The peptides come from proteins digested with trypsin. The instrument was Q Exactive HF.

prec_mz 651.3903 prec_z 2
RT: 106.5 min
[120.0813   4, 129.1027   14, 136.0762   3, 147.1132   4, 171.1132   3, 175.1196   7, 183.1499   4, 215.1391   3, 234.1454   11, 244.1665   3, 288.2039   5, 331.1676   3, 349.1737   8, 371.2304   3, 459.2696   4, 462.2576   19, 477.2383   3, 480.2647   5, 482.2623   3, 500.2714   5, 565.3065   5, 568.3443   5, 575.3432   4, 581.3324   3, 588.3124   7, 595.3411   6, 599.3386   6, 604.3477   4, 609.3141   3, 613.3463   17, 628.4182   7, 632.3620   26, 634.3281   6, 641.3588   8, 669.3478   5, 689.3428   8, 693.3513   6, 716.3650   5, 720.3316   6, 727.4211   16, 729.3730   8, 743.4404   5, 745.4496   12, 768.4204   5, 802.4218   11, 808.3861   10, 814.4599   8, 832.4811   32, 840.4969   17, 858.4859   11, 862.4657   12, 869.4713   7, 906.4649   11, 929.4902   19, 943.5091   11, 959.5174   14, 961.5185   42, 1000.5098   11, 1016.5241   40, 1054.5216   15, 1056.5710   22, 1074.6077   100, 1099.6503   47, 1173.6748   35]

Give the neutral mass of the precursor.
Using (m/z − 1.00728) × 2, the mass is 1300.766 Da.

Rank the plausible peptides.
- KVLESLGILDSK	confident

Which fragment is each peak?
y1 147.11, y2 234.15, y3 349.17, y4 462.26, y5 575.34, y6 632.36, y7 745.45, y8 832.48, y9 961.52, y10 1074.61, y11 1173.67, y1-H2O 129.10, y8-H2O 814.46, y9-H2O 943.51, LG internal 171.11, SLGI internal 371.23

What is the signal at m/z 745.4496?
The peak at m/z 745.4496 comes from y7, that is, the last 7 residues (LGILDSK), charge 1+.

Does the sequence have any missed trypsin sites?
1 found, after K1.

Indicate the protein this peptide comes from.
Microneme protein 21 (TGRH88_042550, A0A7J6K0L7, Toxoplasma gondii), residues 61 to 72.